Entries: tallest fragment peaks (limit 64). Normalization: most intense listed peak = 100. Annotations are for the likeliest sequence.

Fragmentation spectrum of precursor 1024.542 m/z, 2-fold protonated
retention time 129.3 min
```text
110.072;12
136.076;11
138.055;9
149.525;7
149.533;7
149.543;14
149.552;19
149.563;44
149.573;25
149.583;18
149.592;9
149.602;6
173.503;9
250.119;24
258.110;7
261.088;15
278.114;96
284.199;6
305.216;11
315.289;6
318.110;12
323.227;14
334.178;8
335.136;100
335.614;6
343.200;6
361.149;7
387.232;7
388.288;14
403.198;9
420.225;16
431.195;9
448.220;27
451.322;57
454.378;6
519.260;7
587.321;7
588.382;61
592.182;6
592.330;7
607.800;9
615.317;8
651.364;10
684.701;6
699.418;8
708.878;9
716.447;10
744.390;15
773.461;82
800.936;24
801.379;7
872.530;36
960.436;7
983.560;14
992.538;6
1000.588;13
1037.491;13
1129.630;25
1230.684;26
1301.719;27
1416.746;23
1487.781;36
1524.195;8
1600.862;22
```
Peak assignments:
| m/z | ion |
|---|---|
| 451.322 | y1 |
| 588.382 | y2 |
| 716.447 | y3 |
| 773.461 | y4 |
| 872.530 | y5 |
| 1000.588 | y6 |
| 1129.630 | y7 |
| 1230.684 | y8 |
| 1301.719 | y9 |
| 651.364 | y9++ |
| 1416.746 | y10 |
| 708.878 | y10++ |
| 1487.781 | y11 |
| 744.390 | y11++ |
| 1600.862 | y12 |
| 800.936 | y12++ |
| 278.114 | b2 |
| 335.136 | b3 |
| 448.220 | b4 |
| 699.418 | y3-NH3 |
| 983.560 | y6-NH3 |
| 261.088 | b2-NH3 |
| 318.110 | b3-NH3 |
| 431.195 | b4-NH3 |
| 615.317 | b6-NH3 |
| 801.379 | b8-NH3 |
| 250.119 | a2 |
| 420.225 | a4 |
| 258.110 | internal-EQ |
| 284.199 | internal-GIL |
| 334.178 | internal-YGI |
| 110.072 | imm(H) |
| 136.076 | imm(Y) |
| 305.216 | intact tag |
Rank 1: NYGILADATEQVGQHK(+304.21)
Est. probability: 0.99
Modified residues: a TMTpro tag on K16
Chemical formula: C83[13C]7H143N23[15N]2O29
Monoisotopic mass: 2047.0659 Da
Intensity explained: 73%
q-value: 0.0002
Source protein: Apoptosis inhibitor 5 (Api5, O35841)
Location: 10-25
Organism: Mus musculus

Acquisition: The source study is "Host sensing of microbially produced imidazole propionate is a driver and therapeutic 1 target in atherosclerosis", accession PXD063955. Derived from Mus musculus. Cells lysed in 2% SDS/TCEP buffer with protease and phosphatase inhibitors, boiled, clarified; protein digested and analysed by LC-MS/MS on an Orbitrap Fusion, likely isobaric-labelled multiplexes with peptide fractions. Proteolysis: trypsin. The peptide ions were fragmented by HCD; the mass spectrometer was Orbitrap Fusion.